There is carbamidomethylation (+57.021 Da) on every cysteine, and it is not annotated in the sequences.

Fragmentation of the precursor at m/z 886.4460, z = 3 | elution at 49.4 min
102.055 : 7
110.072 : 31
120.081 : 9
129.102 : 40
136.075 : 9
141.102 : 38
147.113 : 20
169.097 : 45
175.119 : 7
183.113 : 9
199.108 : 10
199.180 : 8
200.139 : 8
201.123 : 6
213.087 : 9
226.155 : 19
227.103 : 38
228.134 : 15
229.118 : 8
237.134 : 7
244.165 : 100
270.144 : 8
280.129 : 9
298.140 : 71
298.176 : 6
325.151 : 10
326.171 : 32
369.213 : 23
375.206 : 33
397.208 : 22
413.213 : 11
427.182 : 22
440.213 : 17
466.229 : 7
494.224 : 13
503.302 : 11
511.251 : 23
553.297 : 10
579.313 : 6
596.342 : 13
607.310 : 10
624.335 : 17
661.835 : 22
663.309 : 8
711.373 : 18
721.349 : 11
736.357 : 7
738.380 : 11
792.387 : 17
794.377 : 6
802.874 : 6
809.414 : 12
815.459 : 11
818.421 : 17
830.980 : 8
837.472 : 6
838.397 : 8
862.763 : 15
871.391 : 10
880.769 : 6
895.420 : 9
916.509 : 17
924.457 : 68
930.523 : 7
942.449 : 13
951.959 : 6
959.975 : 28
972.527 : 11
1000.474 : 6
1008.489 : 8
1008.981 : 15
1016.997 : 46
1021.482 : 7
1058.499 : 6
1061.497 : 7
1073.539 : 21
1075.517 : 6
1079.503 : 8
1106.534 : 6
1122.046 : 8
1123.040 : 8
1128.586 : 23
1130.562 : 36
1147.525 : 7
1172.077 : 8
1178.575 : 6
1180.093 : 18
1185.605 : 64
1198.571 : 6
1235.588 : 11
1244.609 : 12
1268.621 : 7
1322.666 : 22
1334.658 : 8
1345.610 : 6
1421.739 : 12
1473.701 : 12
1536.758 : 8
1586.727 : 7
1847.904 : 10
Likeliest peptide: APEVNLNAPDVDVHGPDWNLKMPK isolated at M+1
Conf.: almost certain, 99%
Other contenders: -
Modifications: none; Calculated monoisotopic mass: 2655.3115 Da; Backbone bonds with an ion: 18 of 23; Protein: Neuroblast differentiation-associated protein AHNAK (AHNAK, Q09666); Taxon: Homo sapiens; Residues the ladder does not order: A1-P2, P9-D10, P16-D17, W18-L20
Ion assignments: 244.165: y(2); 298.140: b(3); 924.457: y(16)²⁺; 1185.605: y(10); 1016.997: y(18)²⁺; 169.097: b(2); 129.102: y(1)-H2O; 141.102: a(2); 227.103: internal PE; 1130.562: y(20)²⁺; 375.206: y(3); 326.171: internal PEV; 110.072: immonium H; 959.975: y(17)²⁺; 1128.586: y(9); 511.251: b(5); 369.213: a(4); 661.835: y(11)²⁺; 397.208: b(4); 1322.666: y(11); 427.182: internal PDVD; 1073.539: y(19)²⁺; 147.113: y(1); 226.155: y(2)-H2O; 711.373: y(12)²⁺; 1180.093: y(21)²⁺; 916.509: y(7); 818.421: y(14)²⁺; 792.387: b(8)-NH3; 440.213: internal PEVN; 624.335: b(6); 228.134: internal NL; 596.342: a(6); 494.224: b(5)-NH3; 809.414: b(8); 1244.609: y(22)²⁺; 1421.739: y(12); 1235.588: b(12); 738.380: b(7); 503.302: y(4); 721.349: b(7)-NH3; 413.213: internal NLNA; 607.310: b(6)-NH3; 553.297: internal PEVNL; 1847.904: y(16); 199.108: internal PE-CO; 280.129: b(3)-H2O; 213.087: internal PD; 1008.489: y(18)-NH3²⁺; 663.309: internal PDVDVH; 1536.758: y(13); 200.139: internal NL-CO; 229.118: internal EV; 1122.046: y(20)-NH3²⁺; 1334.658: b(13); 270.144: a(3); 736.357: b(14)²⁺; 237.134: internal VH; 102.055: immonium E; 201.123: internal EV-CO; 1198.571: b(22)-NH3²⁺

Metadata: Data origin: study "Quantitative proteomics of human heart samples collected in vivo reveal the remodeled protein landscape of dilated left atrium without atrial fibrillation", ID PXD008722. The sample analysed here came from Homo sapiens. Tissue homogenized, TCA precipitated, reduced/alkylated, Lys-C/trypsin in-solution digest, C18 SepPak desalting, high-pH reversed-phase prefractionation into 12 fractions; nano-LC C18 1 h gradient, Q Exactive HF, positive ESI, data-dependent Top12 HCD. Experimental condition: material: right atrium biopsy; clinical group: mitral valve regurgitation; fraction: 7. Cleavage enzyme: trypsin. The peptide ions were fragmented by HCD.